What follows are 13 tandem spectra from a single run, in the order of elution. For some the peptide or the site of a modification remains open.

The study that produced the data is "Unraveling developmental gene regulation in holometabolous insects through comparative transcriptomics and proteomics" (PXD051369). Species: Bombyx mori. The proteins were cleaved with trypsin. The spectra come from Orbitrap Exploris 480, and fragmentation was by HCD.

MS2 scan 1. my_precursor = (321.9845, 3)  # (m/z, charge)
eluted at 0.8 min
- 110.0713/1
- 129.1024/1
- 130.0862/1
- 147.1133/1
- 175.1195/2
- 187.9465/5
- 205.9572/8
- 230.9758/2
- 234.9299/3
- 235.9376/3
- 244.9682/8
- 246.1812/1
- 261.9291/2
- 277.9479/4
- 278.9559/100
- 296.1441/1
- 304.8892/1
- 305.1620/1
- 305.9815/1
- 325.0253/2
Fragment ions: -
Peptide candidates: unknown
Precursor neutral mass: 962.932 Da

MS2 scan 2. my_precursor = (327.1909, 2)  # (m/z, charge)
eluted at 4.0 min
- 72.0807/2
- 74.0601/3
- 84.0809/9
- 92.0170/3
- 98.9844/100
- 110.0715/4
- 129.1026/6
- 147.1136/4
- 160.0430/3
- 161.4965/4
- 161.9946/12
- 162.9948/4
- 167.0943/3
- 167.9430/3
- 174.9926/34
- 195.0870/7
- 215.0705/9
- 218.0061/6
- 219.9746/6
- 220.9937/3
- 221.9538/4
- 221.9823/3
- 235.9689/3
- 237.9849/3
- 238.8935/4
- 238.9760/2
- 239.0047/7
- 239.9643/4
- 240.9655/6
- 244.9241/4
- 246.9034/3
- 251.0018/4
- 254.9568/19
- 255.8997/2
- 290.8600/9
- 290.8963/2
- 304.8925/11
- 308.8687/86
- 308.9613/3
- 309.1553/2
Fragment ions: -
Peptide candidates: no peptide assigned
Precursor neutral mass: 652.367 Da

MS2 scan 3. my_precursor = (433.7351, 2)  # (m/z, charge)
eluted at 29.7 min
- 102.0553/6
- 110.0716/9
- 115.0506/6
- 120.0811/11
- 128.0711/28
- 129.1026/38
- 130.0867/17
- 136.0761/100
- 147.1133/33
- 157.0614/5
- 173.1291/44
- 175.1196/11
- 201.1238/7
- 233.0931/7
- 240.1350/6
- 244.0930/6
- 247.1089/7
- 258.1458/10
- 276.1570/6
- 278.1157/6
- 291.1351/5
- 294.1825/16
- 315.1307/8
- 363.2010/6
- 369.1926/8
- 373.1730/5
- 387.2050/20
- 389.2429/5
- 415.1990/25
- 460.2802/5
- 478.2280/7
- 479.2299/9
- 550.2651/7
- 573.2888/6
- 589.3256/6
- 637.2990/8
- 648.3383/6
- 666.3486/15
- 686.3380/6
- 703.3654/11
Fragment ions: -
Peptide candidates: no confident match
Precursor neutral mass: 865.456 Da

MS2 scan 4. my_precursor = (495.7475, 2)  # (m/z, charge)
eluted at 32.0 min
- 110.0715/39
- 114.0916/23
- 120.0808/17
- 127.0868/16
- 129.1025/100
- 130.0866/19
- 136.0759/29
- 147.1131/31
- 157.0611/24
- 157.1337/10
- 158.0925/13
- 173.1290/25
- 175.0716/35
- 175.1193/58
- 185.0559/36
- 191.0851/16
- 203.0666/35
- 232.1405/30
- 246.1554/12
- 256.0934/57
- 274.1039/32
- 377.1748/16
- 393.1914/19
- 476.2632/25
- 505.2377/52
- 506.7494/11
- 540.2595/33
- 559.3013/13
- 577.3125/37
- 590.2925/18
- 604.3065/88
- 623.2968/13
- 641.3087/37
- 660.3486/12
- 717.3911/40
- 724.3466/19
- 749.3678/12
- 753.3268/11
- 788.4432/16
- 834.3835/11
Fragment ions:
m/z 175.1193: y(1)
m/z 377.1748: y(3)
m/z 505.2377: y(4)
m/z 604.3065: y(5)
m/z 717.3911: y(6)
m/z 203.0666: b(2)
m/z 274.1039: b(3)
m/z 158.0925: y(1)-NH3
m/z 185.0559: b(2)-H2O
m/z 256.0934: b(3)-H2O
m/z 175.0716: a(2)
Peptide candidates:
* DSALVQSDR (95%)
Molecular formula: C39H67N13O17 | Theoretical neutral mass: 989.4778 Da | Precursor error: +2.7 ppm | Precursor neutral mass: 989.480 Da

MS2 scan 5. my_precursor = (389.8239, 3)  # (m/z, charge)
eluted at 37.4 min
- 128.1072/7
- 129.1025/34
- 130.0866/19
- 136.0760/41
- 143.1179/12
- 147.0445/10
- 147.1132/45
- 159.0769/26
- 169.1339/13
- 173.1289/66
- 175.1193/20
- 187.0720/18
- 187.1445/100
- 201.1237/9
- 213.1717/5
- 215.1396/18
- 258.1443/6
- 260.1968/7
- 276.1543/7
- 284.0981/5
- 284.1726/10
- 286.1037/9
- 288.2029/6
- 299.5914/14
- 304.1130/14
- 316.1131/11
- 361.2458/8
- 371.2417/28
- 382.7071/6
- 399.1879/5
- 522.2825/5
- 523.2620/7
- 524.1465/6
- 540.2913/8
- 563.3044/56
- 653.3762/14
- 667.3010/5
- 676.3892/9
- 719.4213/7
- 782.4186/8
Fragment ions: -
Peptide candidates: no reliable match
Precursor neutral mass: 1166.450 Da

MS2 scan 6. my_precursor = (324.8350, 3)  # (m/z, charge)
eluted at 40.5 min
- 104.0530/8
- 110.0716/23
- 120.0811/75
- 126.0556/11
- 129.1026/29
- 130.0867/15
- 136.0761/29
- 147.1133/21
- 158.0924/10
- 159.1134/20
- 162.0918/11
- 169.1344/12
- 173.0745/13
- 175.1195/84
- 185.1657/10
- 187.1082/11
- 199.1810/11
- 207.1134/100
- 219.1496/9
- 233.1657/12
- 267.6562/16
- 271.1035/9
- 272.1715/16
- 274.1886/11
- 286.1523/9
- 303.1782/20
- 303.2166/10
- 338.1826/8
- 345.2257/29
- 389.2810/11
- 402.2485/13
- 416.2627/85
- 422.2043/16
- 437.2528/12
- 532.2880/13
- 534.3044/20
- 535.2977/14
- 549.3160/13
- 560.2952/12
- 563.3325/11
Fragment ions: -
Peptide candidates: not identified
Precursor neutral mass: 971.483 Da

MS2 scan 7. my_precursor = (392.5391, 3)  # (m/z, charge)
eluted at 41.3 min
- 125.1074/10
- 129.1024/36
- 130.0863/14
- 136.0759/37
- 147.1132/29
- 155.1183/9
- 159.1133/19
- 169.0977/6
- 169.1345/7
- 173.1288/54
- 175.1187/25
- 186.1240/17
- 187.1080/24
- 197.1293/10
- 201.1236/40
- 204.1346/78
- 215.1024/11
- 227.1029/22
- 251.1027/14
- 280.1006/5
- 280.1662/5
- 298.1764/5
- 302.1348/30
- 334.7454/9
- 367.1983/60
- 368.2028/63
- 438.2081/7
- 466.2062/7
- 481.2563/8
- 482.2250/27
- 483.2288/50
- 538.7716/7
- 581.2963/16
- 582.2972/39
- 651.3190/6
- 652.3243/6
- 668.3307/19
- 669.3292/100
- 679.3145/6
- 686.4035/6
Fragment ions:
m/z 175.1187: y(1)
m/z 481.2563: y(8)++
m/z 538.7716: y(9)++
m/z 215.1024: b(2)
m/z 187.1080: a(2)
Peptide candidates:
* VDLISSDDRR (40%)
* other (60%)
Precursor neutral mass: 1174.595 Da

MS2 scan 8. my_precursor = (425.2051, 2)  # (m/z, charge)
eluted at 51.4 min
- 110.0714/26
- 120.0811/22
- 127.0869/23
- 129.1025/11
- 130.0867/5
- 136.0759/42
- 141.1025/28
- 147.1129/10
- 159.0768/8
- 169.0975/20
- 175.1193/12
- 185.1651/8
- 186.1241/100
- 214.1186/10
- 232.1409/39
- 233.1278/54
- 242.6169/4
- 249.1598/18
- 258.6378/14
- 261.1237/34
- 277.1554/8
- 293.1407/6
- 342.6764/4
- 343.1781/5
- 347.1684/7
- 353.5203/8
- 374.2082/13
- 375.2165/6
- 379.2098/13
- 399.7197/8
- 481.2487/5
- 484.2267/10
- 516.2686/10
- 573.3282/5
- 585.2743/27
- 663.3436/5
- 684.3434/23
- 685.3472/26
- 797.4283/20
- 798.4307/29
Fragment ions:
m/z 175.1193: y(1)
m/z 232.1409: y(2)
m/z 379.2098: y(3)
m/z 516.2686: y(4)
m/z 258.6378: y(4)++
m/z 663.3436: y(5)
m/z 159.0768: a(2)
m/z 110.0714: imm(H)
m/z 120.0811: imm(F)
Peptide candidates:
* DAFHFGR (90%)
Molecular formula: C39H52N12O10 | Theoretical neutral mass: 848.3929 Da | Precursor error: +3.2 ppm | Precursor neutral mass: 848.396 Da
Likely also present: NVPYLVTHDGR (3+), giving b(2) 214.1186, y(3) 347.1684, y(4) 484.2267, y(5) 585.2743, y(6) 684.3434, y(7) 797.4283

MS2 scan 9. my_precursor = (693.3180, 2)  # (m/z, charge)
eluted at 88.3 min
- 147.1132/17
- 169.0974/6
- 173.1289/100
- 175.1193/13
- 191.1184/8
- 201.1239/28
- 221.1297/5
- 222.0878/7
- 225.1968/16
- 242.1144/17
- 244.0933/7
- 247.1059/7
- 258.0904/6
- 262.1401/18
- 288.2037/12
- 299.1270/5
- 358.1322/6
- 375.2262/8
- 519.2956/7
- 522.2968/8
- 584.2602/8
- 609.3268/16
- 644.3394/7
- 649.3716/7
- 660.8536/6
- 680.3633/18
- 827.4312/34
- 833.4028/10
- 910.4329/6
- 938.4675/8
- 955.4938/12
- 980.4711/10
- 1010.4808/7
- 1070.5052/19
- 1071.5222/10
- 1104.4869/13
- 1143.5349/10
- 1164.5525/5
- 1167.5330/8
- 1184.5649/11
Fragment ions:
m/z 147.1132: y(1)
m/z 519.2956: y(4)
m/z 910.4329: y(7)
m/z 1167.5330: y(9)
m/z 584.2602: y(9)++
m/z 191.1184: a(2)
Peptide candidates:
* AFPC(+57.02)FDEPQFK (60%)
* other (40%)
Precursor neutral mass: 1384.621 Da
Likely also present: SLNNQFASFIDK (2+), giving b(2) 201.1239, y(2) 262.1401, y(3) 375.2262, y(4) 522.2968, y(5) 609.3268, y(6) 680.3633, y(7) 827.4312, y(8) 955.4938

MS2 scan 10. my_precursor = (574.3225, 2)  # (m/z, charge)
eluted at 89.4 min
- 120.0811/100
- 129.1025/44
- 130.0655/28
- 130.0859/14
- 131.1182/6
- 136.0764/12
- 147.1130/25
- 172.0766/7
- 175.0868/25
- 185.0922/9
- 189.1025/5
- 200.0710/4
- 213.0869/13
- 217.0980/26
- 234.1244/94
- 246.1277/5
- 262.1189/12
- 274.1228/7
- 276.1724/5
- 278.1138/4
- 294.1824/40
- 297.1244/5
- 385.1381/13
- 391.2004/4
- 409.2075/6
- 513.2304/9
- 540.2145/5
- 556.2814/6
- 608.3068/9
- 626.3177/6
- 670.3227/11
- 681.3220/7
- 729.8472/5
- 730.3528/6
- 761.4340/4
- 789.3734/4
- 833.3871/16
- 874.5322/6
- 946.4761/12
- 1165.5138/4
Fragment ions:
m/z 147.1130: y(1)
m/z 761.4340: y(7)
m/z 874.5322: y(8)
m/z 274.1228: b(2)
m/z 129.1025: y(1)-H2O
m/z 130.0859: y(1)-NH3
m/z 246.1277: a(2)
Peptide candidates:
* LC(+57.02)LAIESLTK (60%)
* other (40%)
Precursor neutral mass: 1146.630 Da

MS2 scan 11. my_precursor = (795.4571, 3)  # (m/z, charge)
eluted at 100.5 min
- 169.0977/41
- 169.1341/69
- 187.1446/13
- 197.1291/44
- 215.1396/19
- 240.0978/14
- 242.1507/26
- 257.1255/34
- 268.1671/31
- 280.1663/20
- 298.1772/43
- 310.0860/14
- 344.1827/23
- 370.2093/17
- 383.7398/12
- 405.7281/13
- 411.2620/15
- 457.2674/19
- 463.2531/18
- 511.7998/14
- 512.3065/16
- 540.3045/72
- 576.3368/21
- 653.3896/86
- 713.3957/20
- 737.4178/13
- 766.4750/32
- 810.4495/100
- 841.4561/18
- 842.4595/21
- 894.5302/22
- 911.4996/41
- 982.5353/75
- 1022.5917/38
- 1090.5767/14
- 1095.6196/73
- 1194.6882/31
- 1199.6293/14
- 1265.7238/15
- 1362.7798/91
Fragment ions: -
Peptide candidates: unassigned
Precursor neutral mass: 2383.349 Da

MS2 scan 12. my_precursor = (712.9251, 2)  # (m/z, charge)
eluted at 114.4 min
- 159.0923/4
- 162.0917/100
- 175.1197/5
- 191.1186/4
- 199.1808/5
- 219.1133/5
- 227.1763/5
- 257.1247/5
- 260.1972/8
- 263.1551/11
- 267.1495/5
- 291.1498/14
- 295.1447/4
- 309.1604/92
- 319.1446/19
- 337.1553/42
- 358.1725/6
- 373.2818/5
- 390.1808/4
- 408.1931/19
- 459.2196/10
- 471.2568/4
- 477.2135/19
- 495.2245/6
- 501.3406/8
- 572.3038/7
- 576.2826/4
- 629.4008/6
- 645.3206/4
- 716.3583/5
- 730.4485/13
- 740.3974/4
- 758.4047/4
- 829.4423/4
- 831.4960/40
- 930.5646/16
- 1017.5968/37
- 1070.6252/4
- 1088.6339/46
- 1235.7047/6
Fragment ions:
m/z 260.1972: y(2)
Peptide candidates:
* IGEYLTILVYLK (25%)
* other (75%)
Precursor neutral mass: 1423.836 Da

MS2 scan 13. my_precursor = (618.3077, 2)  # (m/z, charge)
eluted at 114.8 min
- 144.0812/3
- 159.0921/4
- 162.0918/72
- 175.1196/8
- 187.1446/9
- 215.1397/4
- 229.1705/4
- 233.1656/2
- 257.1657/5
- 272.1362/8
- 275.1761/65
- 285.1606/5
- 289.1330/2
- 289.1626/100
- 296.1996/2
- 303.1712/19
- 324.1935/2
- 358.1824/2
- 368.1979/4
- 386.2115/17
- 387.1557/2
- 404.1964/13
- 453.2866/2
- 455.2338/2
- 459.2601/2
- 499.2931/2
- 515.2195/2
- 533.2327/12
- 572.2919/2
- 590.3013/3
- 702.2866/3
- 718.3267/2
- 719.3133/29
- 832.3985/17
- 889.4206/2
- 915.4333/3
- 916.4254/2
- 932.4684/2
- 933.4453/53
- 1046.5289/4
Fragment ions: -
Peptide candidates: no reliable match
Precursor neutral mass: 1234.601 Da